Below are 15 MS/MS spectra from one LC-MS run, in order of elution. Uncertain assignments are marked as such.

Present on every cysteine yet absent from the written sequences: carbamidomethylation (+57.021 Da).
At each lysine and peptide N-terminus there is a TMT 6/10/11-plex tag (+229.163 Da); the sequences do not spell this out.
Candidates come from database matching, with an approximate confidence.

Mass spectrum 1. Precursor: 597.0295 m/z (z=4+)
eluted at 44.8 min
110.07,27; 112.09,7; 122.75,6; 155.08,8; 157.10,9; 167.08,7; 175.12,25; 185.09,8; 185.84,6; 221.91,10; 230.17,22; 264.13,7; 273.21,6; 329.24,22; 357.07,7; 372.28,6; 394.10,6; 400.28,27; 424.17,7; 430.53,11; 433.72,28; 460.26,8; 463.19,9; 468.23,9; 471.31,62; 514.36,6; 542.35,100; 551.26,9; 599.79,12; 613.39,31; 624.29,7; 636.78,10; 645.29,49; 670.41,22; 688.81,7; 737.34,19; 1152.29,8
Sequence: VAAAAGSGPSPPCS[+79.9663]PGHDRER
Confidence: 0.98
Calculated monoisotopic mass: 2384.0895 Da
Share of listed intensity explained: 82%
Backbone bonds with an ion: 10 of 20
Stretches of unproven order: S7-S10, P11-S14, P15-D18, R19-E20
Ions assigned: 110.07: H immonium, 112.09: R-17 immonium, 155.08: GP internal, 157.10: PS-28 internal, 167.08: PS-18 internal, 175.12: y1, 185.09: PS internal, 230.17: cleaved tag, 329.24: b1, 372.28: a2, 400.28: b2, 433.72: y7^2+, 460.26: y3, 463.19: y11^3+, 468.23: y8-98^2+, 471.31: b3, 514.36: a4, 542.35: b4, 613.39: b5, 645.29: y11-98^2+, 670.41: b6, 688.81: y12-98^2+, 737.34: y13-98^2+

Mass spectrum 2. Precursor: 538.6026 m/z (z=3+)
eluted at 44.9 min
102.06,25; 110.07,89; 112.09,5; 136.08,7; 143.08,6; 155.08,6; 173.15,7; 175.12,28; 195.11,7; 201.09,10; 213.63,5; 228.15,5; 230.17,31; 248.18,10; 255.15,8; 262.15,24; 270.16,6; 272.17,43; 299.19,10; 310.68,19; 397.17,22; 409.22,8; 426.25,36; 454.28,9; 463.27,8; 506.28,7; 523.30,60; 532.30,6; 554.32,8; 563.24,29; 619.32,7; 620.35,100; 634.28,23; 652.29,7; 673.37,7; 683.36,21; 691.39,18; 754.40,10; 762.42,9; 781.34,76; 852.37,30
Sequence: S[+79.9663]PSAEAAAPPPGPR
Confidence: 0.99
Calculated monoisotopic mass: 1612.7813 Da
Share of listed intensity explained: 80%
Backbone bonds with an ion: 10 of 13
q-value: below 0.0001
Stretches of unproven order: P2-A4, P11-G12
Ions assigned: 102.06: E immonium, 112.09: R-17 immonium, 143.08: AA internal, 155.08: PG internal, 175.12: y1, 195.11: PP internal, 201.09: AE internal, 213.63: y4^2+, 230.17: cleaved tag, 255.15: y2-17, 262.15: y5^2+, 272.17: y2, 310.68: y6^2+, 397.17: b1, 409.22: y4-17, 426.25: y4, 506.28: y5-17, 523.30: y5, 554.32: b4-98, 563.24: b3-18, 620.35: y6, 634.28: b4-18, 652.29: b4, 683.36: b5-98, 691.39: y7, 754.40: b6-98, 762.42: y8, 781.34: b5, 852.37: b6

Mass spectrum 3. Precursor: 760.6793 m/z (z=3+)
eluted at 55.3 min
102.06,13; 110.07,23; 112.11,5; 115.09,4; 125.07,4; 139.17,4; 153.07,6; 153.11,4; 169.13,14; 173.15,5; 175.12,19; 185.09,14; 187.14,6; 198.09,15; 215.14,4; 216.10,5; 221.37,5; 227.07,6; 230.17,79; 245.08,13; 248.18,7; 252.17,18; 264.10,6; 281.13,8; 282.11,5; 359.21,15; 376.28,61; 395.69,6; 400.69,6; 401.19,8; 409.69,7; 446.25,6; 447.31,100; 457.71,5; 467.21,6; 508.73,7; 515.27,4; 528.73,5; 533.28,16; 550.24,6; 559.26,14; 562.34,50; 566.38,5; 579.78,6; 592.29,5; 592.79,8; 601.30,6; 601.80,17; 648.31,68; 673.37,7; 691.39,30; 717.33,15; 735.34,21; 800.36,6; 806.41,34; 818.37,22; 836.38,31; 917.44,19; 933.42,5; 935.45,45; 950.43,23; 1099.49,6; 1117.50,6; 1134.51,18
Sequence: ESSDSTNT[+79.9663]TIEDEDAK
Confidence: 0.65
Could also be: ESSDSTNTT[+79.9663]IEDEDAK - 0.30
Positional isomers that this scan does not fully resolve.
Ions assigned, assuming the first: 102.06: E immonium, 187.14: TI-28 internal, 198.09: TN-18 internal, 215.14: TI internal, 216.10: TN internal, 227.07: ED-18 internal, 230.17: cleaved tag, 245.08: ED internal, 359.21: b1, 376.28: y1, 446.25: b2, 447.31: y2, 515.27: b3-18, 533.28: b3, 562.34: y3, 648.31: b4, 673.37: y4-18, 691.39: y4, 717.33: b5-18, 735.34: b5, 806.41: y5, 818.37: b6-18, 836.38: b6, 917.44: y6-18, 935.45: y6, 950.43: b7, 1134.51: b9-98

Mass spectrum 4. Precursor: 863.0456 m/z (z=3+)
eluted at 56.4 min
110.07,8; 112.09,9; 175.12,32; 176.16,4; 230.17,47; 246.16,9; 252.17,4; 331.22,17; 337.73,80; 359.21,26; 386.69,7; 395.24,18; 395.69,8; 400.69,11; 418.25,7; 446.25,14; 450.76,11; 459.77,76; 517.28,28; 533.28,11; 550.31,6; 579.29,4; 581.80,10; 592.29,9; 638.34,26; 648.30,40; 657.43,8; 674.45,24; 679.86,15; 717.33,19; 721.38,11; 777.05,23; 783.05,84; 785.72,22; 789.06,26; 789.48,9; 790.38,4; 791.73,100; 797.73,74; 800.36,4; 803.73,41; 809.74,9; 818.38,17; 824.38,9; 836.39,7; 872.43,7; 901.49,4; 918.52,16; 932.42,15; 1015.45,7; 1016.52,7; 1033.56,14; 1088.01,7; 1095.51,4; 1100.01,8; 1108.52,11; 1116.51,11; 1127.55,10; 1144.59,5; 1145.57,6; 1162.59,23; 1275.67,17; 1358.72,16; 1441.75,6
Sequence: ESSDS[+79.9663]TNTT[+79.9663]IEDEDAKAR
Confidence: 0.40
Could also be: ESSDSTNT[+79.9663]T[+79.9663]IEDEDAKAR - 0.40; ESSDST[+79.9663]NTT[+79.9663]IEDEDAKAR - 0.15
Positional isomers that this scan does not fully resolve.
Ions assigned, assuming the first: 112.09: R-17 immonium, 175.12: y1, 230.17: cleaved tag, 246.16: y2, 331.22: a1, 337.73: y4^2+, 359.21: b1, 395.24: y5^2+, 418.25: a2, 446.25: b2, 450.76: y6-18^2+, 459.77: y6^2+, 517.28: y7^2+, 533.28: b3, 581.80: y8^2+, 638.34: y9^2+, 648.30: b4, 657.43: y4-17, 674.45: y4, 679.86: y10-98^2+, 717.33: b5-98, 789.48: y5, 818.38: b6-98, 836.39: y12^2+, 901.49: y6-17, 918.52: y6, 932.42: b7-98, 1016.52: y7-17, 1033.56: y7, 1144.59: y8-18, 1145.57: y8-17, 1162.59: y8, 1275.67: y9, 1358.72: y10-98

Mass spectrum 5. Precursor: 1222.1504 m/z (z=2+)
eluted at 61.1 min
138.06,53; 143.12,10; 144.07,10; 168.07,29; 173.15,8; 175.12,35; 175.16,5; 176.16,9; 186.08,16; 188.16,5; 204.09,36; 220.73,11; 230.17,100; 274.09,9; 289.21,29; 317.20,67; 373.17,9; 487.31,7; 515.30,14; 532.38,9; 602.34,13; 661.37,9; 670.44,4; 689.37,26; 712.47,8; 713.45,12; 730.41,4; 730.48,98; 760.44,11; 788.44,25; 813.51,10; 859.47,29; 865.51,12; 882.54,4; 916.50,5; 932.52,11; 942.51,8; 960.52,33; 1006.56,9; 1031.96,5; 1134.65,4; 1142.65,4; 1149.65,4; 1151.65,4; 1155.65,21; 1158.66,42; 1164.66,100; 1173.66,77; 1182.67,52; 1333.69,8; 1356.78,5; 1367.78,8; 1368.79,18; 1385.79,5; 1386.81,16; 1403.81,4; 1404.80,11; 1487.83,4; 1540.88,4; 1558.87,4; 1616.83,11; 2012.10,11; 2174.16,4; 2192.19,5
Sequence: SPTSSVATPSSTIST[+79.9663]PTKR
Confidence: 0.80
Could also be: SPTSSVATPS[+79.9663]STISTPTKR - 0.05; SPTSSVATPSS[+79.9663]TISTPTKR - 0.05
Positional isomers that this scan does not fully resolve.
Ions assigned, assuming the first: 175.12: y1, 230.17: cleaved tag, 289.21: a1, 317.20: b1, 373.17: PTSS internal, 487.31: a3, 515.30: b3, 532.38: y2, 602.34: b4, 661.37: a5, 689.37: b5, 712.47: y4-18, 713.45: y4-17, 730.48: y4, 760.44: a6, 788.44: b6, 813.51: y5-98, 859.47: b7, 932.52: a8, 942.51: b8-18, 960.52: b8, 1385.79: y11-98

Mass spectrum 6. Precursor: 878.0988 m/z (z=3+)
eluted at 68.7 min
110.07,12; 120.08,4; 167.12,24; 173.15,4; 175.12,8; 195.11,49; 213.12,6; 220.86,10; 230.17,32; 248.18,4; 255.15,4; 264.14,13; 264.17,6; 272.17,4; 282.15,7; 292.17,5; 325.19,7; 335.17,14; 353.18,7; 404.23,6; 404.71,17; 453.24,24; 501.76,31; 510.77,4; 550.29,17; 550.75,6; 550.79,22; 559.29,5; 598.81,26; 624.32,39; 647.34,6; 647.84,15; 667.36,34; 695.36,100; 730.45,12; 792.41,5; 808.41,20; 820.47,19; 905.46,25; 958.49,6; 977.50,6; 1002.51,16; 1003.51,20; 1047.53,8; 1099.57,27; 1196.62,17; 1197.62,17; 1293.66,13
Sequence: SSYGAPPSAPPPPPPPPPQGGS[+79.9663]QR
Confidence: 0.99
Calculated monoisotopic mass: 2631.2686 Da
Share of listed intensity explained: 82%
Backbone bonds with an ion: 7 of 23
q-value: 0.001
Stretches of unproven order: S1-S2, Y3-G4, P7-A9, P15-Q23
Ions assigned: 167.12: PP-28 internal, 175.12: y1, 195.11: PP internal, 230.17: cleaved tag, 264.14: PPS-18 internal, 282.15: PPS internal, 292.17: PPP internal, 353.18: APPS internal, 404.23: b2, 404.71: y8-98^2+, 453.24: y9-98^2+, 501.76: y10-98^2+, 550.29: y11-98^2+, 550.75: y10^2+, 550.79: y11-98^2+ isotope, 598.81: y12-98^2+, 624.32: b4, 647.34: y13-98^2+, 667.36: a5, 695.36: b5, 792.41: b6, 808.41: y8-98, 905.46: y9-98, 958.49: b8-18, 1002.51: y10-98, 1003.51: y10-98 isotope, 1047.53: b9, 1099.57: y11-98, 1196.62: y12-98, 1197.62: y12-98 isotope, 1293.66: y13-98

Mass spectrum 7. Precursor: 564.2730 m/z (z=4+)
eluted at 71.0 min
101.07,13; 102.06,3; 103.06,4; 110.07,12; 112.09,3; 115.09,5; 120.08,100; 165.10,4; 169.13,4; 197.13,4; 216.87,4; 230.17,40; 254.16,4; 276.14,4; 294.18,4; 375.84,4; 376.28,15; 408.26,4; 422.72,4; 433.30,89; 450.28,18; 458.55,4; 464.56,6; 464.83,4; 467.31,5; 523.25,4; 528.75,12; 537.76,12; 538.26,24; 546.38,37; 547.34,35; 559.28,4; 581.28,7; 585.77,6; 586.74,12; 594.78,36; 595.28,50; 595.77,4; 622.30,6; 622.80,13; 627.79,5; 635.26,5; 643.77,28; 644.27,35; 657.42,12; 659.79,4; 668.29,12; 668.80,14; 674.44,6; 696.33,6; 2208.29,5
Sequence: QS[+79.9663]SSSRDDNM[+15.9949]FQIGK
Confidence: 0.40
Could also be: QSS[+79.9663]SSRDDNM[+15.9949]FQIGK - 0.25; QSSS[+79.9663]SRDDNM[+15.9949]FQIGK - 0.15; QSSSS[+79.9663]RDDNM[+15.9949]FQIGK - 0.15
Positional isomers that this scan does not fully resolve.
Ions assigned, assuming the first: 101.07: Q immonium, 112.09: R-17 immonium, 120.08: F immonium, 230.17: cleaved tag, 276.14: FQ internal, 376.28: y1, 422.72: b6-98^2+, 433.30: y2, 537.76: b8-98^2+, 546.38: y3, 586.74: b8^2+, 594.78: b9-98^2+, 595.28: b9-98^2+ isotope, 643.77: b9^2+, 644.27: b9^2+ isotope, 657.42: y4-17, 668.29: b10-98^2+, 668.80: b10-98^2+ isotope, 674.44: y4

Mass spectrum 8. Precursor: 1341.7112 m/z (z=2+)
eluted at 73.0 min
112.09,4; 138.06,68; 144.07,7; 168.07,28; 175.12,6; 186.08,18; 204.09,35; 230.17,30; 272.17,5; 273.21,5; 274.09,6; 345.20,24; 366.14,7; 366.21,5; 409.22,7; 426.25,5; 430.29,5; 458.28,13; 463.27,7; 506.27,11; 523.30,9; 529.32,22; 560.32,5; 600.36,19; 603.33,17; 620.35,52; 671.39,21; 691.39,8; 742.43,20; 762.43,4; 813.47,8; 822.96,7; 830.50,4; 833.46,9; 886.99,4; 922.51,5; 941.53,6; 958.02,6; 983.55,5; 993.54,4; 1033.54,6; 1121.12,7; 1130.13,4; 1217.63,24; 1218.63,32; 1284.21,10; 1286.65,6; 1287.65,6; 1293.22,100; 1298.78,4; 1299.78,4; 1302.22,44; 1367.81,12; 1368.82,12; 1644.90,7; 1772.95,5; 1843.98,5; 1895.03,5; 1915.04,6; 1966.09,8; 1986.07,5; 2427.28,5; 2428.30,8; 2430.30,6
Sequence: DLAAAAAQKS[+79.9663]PSAEAAAPPPGPR
Confidence: 0.99
Calculated monoisotopic mass: 2681.3944 Da
Share of listed intensity explained: 48%
Backbone bonds with an ion: 19 of 22
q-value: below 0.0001
Stretches of unproven order: P11-S12, A13-E14, P20-G21
Ions assigned: 112.09: R-17 immonium, 175.12: y1, 230.17: cleaved tag, 272.17: y2, 345.20: b1, 409.22: y4-17, 426.25: y4, 430.29: a2, 458.28: b2, 506.27: y5-17, 523.30: y5, 529.32: b3, 600.36: b4, 603.33: y6-17, 620.35: y6, 671.39: b5, 691.39: y7, 742.43: b6, 762.43: y8, 813.47: b7, 833.46: y9, 941.53: b8, 1033.54: y11, 1217.63: y13, 1218.63: y13 isotope, 1286.65: y14-98, 1287.65: y14-98 isotope, 1298.78: b9, 1299.78: b9 isotope, 1367.81: b10-98, 1368.82: b10-98 isotope

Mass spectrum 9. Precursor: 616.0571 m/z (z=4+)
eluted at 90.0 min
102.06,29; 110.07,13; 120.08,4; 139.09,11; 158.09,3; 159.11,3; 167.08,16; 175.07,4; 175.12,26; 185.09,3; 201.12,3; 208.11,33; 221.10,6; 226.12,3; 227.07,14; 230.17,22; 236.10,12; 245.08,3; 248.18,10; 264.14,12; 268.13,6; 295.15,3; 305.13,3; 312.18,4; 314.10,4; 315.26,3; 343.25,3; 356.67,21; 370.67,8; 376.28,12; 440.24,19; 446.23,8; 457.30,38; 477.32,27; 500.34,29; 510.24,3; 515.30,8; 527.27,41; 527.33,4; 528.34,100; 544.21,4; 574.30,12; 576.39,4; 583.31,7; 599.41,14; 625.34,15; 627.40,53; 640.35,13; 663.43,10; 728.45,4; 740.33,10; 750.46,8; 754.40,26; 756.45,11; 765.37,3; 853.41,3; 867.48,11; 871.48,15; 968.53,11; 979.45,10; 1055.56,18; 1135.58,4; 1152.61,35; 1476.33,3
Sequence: LGGAVEDSSS[+79.9663]PPSTLNLSGAHR
Confidence: 0.70
Could also be: LGGAVEDSS[+79.9663]SPPSTLNLSGAHR - 0.15; LGGAVEDS[+79.9663]SSPPSTLNLSGAHR - 0.10
Positional isomers that this scan does not fully resolve.
Ions assigned, assuming the first: 102.06: E immonium, 110.07: H immonium, 158.09: y1-17, 167.08: PS-18 internal, 175.07: SS internal, 175.12: y1, 185.09: PS internal, 201.12: LS internal, 227.07: ED-18 internal, 230.17: cleaved tag, 245.08: ED internal, 264.14: y5^2+, 295.15: y2-17, 312.18: y2, 315.26: a1, 343.25: b1, 440.24: y4, 457.30: b3, 500.34: a4, 510.24: y5-17, 527.27: y5, 528.34: b4, 599.41: a5, 625.34: y12^2+, 627.40: b5, 640.35: y6, 728.45: a6, 754.40: y7, 756.45: b6, 867.48: y8, 871.48: b7, 968.53: y9, 1055.56: y10, 1135.58: y11-17, 1152.61: y11

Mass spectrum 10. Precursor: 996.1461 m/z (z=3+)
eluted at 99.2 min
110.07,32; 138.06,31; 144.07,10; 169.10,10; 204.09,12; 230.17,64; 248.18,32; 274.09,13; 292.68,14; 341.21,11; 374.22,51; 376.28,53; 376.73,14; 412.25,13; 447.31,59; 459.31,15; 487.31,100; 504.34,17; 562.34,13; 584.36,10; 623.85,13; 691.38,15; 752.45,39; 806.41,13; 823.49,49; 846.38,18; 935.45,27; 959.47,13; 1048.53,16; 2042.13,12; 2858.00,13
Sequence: GSLPPAALES[+79.9663]SDSTNTTIEDEDAK
Confidence: 0.30
Could also be: GSLPPAALESS[+79.9663]DSTNTTIEDEDAK - 0.20; GSLPPAALESSDS[+79.9663]TNTTIEDEDAK - 0.20; GSLPPAALESSDST[+79.9663]NTTIEDEDAK - 0.10; other - 0.20
Positional isomers that this scan does not fully resolve.
Ions assigned, assuming the first: 169.10: PA internal, 230.17: cleaved tag, 374.22: b2, 376.28: y1, 447.31: y2, 459.31: a3, 487.31: b3, 562.34: y3, 584.36: b4, 691.38: y4, 752.45: b6, 806.41: y5, 823.49: b7, 935.45: y6, 1048.53: y7

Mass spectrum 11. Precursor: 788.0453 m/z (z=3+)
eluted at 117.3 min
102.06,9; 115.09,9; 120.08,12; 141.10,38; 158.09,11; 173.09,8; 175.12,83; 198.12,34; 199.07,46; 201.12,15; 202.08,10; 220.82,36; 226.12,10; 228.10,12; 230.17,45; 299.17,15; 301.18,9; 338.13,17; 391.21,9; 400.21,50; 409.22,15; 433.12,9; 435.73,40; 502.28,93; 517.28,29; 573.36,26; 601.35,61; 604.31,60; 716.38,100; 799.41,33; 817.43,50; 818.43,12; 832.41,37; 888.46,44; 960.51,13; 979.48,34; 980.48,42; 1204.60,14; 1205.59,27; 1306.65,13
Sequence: GTGGVDTAATGS[+79.9663]VFDISNLDR
Confidence: 0.65
Could also be: GTGGVDTAAT[+79.9663]GSVFDISNLDR - 0.35
Positional isomers that this scan does not fully resolve.
Ions assigned, assuming the first: 120.08: F immonium, 158.09: y1-17, 173.09: TA internal, 175.12: y1, 201.12: IS internal, 202.08: SN internal, 230.17: cleaved tag, 502.28: b4, 517.28: y4, 573.36: a5, 601.35: b5, 604.31: y5, 716.38: b6, 799.41: b7-18, 817.43: b7, 832.41: y7, 888.46: b8, 979.48: y8, 980.48: y8 isotope, 1204.60: y11-98

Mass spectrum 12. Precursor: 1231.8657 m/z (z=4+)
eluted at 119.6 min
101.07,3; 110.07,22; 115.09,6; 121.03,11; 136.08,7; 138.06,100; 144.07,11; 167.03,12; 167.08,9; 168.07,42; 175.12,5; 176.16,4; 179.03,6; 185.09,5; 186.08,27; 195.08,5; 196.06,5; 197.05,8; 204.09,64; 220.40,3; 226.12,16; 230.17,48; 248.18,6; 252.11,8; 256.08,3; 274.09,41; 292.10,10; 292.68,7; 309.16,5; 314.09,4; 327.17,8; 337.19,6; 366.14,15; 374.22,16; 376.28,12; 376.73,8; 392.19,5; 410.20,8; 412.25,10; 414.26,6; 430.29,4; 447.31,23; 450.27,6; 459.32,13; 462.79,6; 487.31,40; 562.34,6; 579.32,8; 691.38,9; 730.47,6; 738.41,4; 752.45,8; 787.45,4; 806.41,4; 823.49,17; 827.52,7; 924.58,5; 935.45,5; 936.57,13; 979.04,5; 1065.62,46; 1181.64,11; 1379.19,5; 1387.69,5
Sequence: unassigned

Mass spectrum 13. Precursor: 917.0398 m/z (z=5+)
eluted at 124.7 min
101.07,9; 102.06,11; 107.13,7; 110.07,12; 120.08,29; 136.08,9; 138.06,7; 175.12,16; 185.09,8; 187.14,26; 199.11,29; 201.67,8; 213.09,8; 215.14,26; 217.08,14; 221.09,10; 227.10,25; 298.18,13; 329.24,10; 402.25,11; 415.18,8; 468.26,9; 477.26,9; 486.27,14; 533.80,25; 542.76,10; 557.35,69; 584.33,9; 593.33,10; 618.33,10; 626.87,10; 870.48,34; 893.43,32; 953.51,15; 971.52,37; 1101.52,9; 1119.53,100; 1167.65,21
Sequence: VVEPSETLTIVSETPTEVHPEPS[+79.9663]PSTM[+15.9949]DFPESSTTDVQR
Confidence: 0.25
Could also be: VVEPSETLTIVSET[+79.9663]PTEVHPEPSPSTM[+15.9949]DFPESSTTDVQR - 0.10; VVEPSETLTIVSETPTEVHPEPSPS[+79.9663]TM[+15.9949]DFPESSTTDVQR - 0.05; other - 0.60
Positional isomers that this scan does not fully resolve.
Ions assigned, assuming the first: 101.07: Q immonium, 102.06: E immonium, 110.07: H immonium, 120.08: F immonium, 175.12: y1, 185.09: PS internal, 187.14: TL-28 internal, 199.11: TP internal, 215.14: TL internal, 217.08: SE internal, 227.10: EP internal, 329.24: b1, 402.25: y3, 415.18: PSET internal, 557.35: b3, 618.33: y5, 870.48: b6, 893.43: y8, 953.51: b7-18, 971.52: b7, 1101.52: y10-18, 1119.53: y10, 1167.65: b9-18

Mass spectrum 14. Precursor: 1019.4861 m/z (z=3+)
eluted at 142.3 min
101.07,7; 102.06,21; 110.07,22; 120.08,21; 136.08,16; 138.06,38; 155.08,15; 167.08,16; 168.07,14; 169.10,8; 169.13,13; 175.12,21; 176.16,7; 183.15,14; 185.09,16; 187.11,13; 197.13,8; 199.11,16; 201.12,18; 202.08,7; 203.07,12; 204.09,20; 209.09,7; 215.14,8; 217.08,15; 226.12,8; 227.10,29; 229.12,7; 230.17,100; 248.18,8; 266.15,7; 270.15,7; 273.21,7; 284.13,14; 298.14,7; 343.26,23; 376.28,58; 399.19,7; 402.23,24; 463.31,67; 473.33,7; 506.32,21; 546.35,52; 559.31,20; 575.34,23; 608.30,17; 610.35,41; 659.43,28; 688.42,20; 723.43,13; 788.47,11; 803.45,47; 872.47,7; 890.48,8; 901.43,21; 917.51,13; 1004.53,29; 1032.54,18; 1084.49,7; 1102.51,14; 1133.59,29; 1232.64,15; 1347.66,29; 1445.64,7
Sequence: LYS[+79.9663]LDSNLDDVDSLTDEEIM[+15.9949]SK
Confidence: 0.99
Calculated monoisotopic mass: 3055.4238 Da
Share of listed intensity explained: 59%
Backbone bonds with an ion: 9 of 21
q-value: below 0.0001
Stretches of unproven order: S3-D5, S6-N7, L8-D10, V11-E18
Ions assigned: 102.06: E immonium, 136.08: Y immonium, 230.17: cleaved tag, 343.26: b1, 376.28: y1, 463.31: y2, 506.32: b2, 546.35: y3-64, 575.34: b3-98, 610.35: y3, 659.43: y4-64, 688.42: b4-98, 723.43: y4, 788.47: y5-64, 803.45: b5-98, 890.48: b6-98, 901.43: b5, 917.51: y6-64, 1004.53: b7-98, 1032.54: y7-64, 1084.49: b7-18, 1102.51: b7, 1133.59: y8-64, 1232.64: b9-98, 1347.66: b10-98, 1445.64: b10

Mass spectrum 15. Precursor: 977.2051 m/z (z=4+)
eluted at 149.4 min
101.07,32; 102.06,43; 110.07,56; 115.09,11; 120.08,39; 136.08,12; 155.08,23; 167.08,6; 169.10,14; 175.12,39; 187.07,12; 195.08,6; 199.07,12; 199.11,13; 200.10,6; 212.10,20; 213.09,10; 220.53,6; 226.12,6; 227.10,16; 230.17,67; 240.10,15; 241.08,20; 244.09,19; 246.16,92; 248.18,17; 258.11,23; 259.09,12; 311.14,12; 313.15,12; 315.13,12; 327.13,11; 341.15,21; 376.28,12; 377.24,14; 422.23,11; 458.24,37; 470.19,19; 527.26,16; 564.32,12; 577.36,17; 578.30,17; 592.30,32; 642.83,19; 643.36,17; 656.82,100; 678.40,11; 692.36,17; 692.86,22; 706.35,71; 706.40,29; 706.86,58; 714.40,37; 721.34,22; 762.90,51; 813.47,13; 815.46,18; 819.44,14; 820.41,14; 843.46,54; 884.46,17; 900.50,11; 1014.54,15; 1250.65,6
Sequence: FLSEHPGGEEVLLEQAGADATESFEDVGHS[+79.9663]PDAR
Confidence: 0.90
Calculated monoisotopic mass: 3904.7632 Da
Share of listed intensity explained: 67%
Backbone bonds with an ion: 11 of 33
Stretches of unproven order: L2-S3, P6-E9, V11-L12, E14-S30, P31-D32
Ions assigned: 101.07: Q immonium, 102.06: E immonium, 110.07: H immonium, 120.08: F immonium, 155.08: PG internal, 175.12: y1, 187.07: GE internal, 200.10: QA internal, 212.10: PGG internal, 213.09: PD internal, 230.17: cleaved tag, 240.10: EQ-18 internal, 241.08: EE-18 internal, 244.09: GGE internal, 246.16: y2, 258.11: EQ internal, 259.09: EE internal, 315.13: AGAD internal, 341.15: PGGE internal, 377.24: b1, 422.23: b5^2+, 458.24: y4, 470.19: PGGEE internal, 527.26: y5-98, 577.36: b3, 592.30: b9^2+, 656.82: b10^2+, 678.40: a4, 706.40: b4, 721.34: y7-98, 762.90: b12^2+, 815.46: a5, 819.44: b13^2+, 820.41: y8-98, 843.46: b5

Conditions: This sample is of Mus musculus origin. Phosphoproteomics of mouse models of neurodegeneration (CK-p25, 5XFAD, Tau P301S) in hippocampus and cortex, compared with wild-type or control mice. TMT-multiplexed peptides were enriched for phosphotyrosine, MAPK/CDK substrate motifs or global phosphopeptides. Recorded for this sample: method: TMT labelled, phosphopeptide enrichment, LC-MS/MS. Enzyme: trypsin. Frag. method: HCD.